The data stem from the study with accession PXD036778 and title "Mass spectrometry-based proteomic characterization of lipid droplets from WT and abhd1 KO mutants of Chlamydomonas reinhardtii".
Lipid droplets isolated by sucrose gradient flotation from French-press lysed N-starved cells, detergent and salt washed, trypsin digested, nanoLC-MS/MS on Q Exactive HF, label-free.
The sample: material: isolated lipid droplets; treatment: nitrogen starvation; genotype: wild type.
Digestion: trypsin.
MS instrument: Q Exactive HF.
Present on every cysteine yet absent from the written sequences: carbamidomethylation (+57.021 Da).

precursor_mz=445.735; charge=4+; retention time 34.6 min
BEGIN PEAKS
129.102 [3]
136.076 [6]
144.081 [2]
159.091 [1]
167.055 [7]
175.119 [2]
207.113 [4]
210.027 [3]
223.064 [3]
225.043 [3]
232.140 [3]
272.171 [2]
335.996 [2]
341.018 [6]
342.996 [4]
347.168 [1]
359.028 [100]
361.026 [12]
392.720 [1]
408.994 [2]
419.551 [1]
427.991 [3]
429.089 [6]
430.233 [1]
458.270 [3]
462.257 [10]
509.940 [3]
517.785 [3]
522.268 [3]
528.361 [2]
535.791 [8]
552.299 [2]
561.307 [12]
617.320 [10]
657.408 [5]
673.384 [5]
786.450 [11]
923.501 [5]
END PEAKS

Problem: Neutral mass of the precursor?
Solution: A neutral mass of 1778.911 Da follows from (m/z − 1.00728) × 4.

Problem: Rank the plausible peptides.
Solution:
  AYQAIYFHEEKKPR [0.99]

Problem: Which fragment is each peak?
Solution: 136.076 (imm Y), 175.119 (y1), 207.113 (a2), 272.171 (y2), 462.257 (y7++), 528.361 (y4), 535.791 (y8++), 617.320 (y9++), 657.408 (y5), 786.450 (y6), 923.501 (y7)

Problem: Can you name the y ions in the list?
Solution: y1, y2, y4, y5, y6, y7, y8 and y9.

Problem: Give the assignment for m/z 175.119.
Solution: m/z 175.119: y1, the last residue (R), charge 1+.

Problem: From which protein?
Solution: Phospholipid/glycerol acyltransferase domain-containing protein (CHLRE_05g248150v5, A0A2K3DS05), residues 161 to 174.